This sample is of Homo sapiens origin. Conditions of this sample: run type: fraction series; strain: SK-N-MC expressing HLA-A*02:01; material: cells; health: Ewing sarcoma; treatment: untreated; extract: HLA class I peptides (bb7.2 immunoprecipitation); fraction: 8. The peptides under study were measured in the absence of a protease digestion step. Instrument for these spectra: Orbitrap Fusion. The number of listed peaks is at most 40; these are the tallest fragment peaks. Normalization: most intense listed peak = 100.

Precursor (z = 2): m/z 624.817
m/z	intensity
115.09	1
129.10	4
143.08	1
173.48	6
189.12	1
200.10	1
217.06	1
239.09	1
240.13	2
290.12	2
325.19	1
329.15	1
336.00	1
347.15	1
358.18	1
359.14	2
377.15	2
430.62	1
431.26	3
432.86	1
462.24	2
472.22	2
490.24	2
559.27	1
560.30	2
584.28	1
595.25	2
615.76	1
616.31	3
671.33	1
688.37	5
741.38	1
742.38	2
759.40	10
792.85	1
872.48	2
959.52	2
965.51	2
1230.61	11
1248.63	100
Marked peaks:
189.12: y2
431.26: y4
560.30: y5
688.37: y7
759.40: y8
872.48: y9
959.52: y10
143.08: b2
290.12: b3
377.15: b4
490.24: b5
559.27: b12 2+
671.33: y7-NH3
741.38: y8-H2O
742.38: y8-NH3
359.14: b4-H2O
472.22: b5-H2O
115.09: a2
462.24: a5
616.31: precursor-NH3 2+
1248.63: precursor
200.10: AGA internal
329.15: AGAE internal
Peptide matches:
1. AAM(ox)SLAGAEKNGL (prob. 99%)
Matched intensity: 79%
Protein match: Amino acid transporter heavy chain SLC3A2 (SLC3A2, P08195)
Residues: 131-143
Protein's organism: Homo sapiens
Precursor neutral mass: 1247.619 Da
Order not shown by the fragments: G7-A8, K10-N11